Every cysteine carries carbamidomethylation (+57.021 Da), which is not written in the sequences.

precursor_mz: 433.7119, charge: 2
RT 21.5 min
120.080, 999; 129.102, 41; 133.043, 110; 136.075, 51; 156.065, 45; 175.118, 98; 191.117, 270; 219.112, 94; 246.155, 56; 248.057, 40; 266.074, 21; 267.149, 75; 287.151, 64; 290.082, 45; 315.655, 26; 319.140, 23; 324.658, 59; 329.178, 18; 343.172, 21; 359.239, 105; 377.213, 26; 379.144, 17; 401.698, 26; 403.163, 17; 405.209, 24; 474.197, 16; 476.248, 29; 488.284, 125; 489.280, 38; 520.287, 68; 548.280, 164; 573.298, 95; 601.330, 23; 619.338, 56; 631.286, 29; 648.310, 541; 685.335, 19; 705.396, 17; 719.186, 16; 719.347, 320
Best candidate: FACELAR
Match probability: 99%
Formula: C37H59N11O11S; Calculated monoisotopic mass: 865.4116 Da; Precursor mass error: -2.7 ppm; Cleavages seen: 6 of 6; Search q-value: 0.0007; Measured neutral mass: 865.409 Da
Peak assignments: 175.118 is y(1), 246.155 is y(2), 359.239 is y(3), 488.284 is y(4), 648.310 is y(5), 324.658 is y(5)++, 719.347 is y(6), 219.112 is b(2), 379.144 is b(3), 631.286 is y(5)-NH3, 315.655 is y(5)-H2O++, 191.117 is a(2), 403.163 is internal CEL, 474.197 is internal ACEL, 120.080 is immonium F, 133.043 is immonium C(cam)

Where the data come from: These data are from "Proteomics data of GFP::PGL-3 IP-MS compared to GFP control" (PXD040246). Origin (species): Caenorhabditis elegans. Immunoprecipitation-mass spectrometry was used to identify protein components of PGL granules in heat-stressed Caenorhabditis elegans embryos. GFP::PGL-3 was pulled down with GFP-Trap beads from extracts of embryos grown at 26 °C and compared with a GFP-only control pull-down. Experimental condition: material: embryos; treatment: heat stress (26 °C); extract: GFP-Trap immunoprecipitation. Peptides were generated by digestion with trypsin. Spectra from Orbitrap Exploris 480, fragmentation method HCD.